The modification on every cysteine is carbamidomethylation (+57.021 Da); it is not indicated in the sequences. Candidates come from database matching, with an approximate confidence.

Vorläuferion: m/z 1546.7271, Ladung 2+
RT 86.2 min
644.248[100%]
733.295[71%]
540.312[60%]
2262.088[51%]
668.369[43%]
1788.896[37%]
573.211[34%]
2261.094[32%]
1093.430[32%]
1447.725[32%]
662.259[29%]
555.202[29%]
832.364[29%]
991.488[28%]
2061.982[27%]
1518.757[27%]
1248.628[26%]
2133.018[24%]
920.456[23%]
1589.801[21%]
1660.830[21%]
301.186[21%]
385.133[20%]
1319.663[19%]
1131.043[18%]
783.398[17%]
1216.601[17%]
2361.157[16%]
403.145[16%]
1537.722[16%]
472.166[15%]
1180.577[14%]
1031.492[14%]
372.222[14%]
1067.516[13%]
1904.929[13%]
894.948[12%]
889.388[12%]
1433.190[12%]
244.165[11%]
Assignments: y2 = 244.165, y3 = 301.186, y4 = 372.222, b4-H2O = 385.133, b4 = 403.145, b5-H2O = 472.166, y6 = 540.312, b6-H2O = 573.211, b7-H2O = 644.248, b7 = 662.259, y8 = 668.369, b8 = 733.295, y9 = 783.398, b9 = 832.364, b10 = 889.388, y22++ = 894.948, y10 = 920.456, y11 = 991.488, y25++ = 1031.492, y28++ = 1131.043, y29++ = 1180.577, y14 = 1248.628, y15 = 1319.663, y17 = 1447.725, y18 = 1518.757, precursor-H2O++ = 1537.722, y19 = 1589.801, y20 = 1660.830, y22 = 1788.896, y25 = 2061.982, y26 = 2133.018, y28 = 2261.094, y28 isotope = 2262.088
Assignment: [Acetyl]-ADSSSTAAVGAAGTDGAAAAGAAGTVAHDGAPAAGPK, probability 99%
Elemental formula: C126H202N40O51; Calculated mass: 3091.4443 Da; Precursor error: -1.5 ppm; Bonds covered: 22 of 36; Protein: Mitogen-activated protein kinase (MAPK3, A0A671UCI2); Protein positions: 2-38

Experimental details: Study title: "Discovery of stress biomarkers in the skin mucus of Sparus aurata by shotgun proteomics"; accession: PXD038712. Sample from Sparus aurata. Sample details: material: skin mucus; treatment: hypoxia. Digestion of the proteins employed trypsin. Instrument: Q Exactive.